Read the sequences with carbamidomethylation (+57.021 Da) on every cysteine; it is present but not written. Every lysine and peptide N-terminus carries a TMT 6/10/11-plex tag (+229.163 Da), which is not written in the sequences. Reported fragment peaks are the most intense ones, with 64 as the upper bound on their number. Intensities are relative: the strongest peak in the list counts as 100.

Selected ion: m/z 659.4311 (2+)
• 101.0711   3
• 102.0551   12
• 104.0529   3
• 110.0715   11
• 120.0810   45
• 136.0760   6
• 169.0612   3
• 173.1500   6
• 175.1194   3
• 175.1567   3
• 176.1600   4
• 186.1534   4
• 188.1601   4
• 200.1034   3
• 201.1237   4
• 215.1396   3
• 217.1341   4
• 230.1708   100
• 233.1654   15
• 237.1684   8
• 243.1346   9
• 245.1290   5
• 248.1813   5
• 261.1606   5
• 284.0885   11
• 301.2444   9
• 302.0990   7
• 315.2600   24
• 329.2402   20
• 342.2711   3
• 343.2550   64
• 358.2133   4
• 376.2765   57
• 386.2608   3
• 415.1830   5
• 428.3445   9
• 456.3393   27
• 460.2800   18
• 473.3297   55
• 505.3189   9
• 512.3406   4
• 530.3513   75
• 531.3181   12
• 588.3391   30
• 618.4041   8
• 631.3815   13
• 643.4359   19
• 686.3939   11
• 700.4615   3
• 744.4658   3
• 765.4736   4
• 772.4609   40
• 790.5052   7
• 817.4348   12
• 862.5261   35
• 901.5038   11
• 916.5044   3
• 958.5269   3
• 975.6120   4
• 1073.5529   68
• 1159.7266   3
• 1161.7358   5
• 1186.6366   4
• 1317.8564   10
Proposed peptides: {"LIPFLEK": "99%"}
Mods: only the fixed ones
Molecular formula: C59[13C]8H110N10[15N]2O14
Bond coverage: 6 of 6
Neutral mass: 1316.848 Da
Order taken from the database: none
Peaks accounted for:
mz,ion
102.0551,E immonium
120.0810,F immonium
230.1708,whole tag
315.2600,a1
343.2550,b1
358.2133,int(IPF)
376.2765,y1
428.3445,a2
456.3393,b2
505.3189,y2
618.4041,y3
700.4615,b4
765.4736,y4
862.5261,y5
975.6120,y6
1317.8564,parent

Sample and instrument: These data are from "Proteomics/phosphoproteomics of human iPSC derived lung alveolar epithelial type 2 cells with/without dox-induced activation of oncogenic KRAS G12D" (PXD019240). The origin of the sample is Homo sapiens. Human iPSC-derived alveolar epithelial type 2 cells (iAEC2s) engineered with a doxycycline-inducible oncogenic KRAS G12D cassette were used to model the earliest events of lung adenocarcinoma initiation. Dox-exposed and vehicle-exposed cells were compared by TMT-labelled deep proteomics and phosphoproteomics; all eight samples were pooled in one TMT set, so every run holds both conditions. Experimental condition: strain: iPSC line with NKX2-1 GFP and SFTPC tdTomato reporters; material: iPSC-derived alveolar epithelial type 2 cells; genotype: doxycycline-inducible KRAS G12D in AAVS1; extract: whole proteome; tmt mix: doxycycline vs vehicle. The proteins were cleaved with trypsin. Spectrometer: Q Exactive HF-X. Fragments with a clear isotope pattern were recalculated as singly charged ions.